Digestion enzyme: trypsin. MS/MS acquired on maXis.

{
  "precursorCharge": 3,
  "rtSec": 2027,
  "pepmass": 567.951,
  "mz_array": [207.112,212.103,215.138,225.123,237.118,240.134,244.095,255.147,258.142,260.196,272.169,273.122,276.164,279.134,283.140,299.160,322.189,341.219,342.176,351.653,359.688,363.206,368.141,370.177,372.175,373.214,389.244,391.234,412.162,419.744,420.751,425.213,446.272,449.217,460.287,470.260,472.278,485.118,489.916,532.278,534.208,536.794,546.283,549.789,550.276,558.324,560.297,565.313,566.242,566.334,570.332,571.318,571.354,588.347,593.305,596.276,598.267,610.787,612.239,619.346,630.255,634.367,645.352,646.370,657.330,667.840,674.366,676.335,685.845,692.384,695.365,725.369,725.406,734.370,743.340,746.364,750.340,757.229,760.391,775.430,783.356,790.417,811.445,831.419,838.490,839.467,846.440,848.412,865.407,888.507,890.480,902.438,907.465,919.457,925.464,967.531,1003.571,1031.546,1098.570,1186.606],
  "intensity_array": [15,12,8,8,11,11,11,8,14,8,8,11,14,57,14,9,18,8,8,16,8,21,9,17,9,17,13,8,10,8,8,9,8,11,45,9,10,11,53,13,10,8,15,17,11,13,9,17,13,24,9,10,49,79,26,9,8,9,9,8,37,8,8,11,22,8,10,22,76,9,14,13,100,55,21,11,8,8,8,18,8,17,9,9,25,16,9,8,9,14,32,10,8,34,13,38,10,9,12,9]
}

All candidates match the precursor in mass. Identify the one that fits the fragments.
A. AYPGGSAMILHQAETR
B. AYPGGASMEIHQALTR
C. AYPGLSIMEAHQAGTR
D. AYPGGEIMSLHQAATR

B; AYPGGASMEIHQALTR. b and y ion matches: 8 for A, 15 for B, 5 for C and 4 for D.

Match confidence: 99%
Identified fragments: 725.406: y6, 588.347: y5, 685.845: y13++, 734.370: y14++, 489.916: y14+++, 460.287: y4, 967.531: y8, 593.305: y10++, 838.490: y7, 657.330: y12++, 363.206: y6++, 549.789: y9++, 207.112: a2, 283.140: internal PGGA, 276.164: y2, 389.244: y3, 725.369: y14-H2O++, 1098.570: y9, 212.103: internal PGG, 571.318: y5-NH3, 570.332: y5-H2O, 419.744: y7++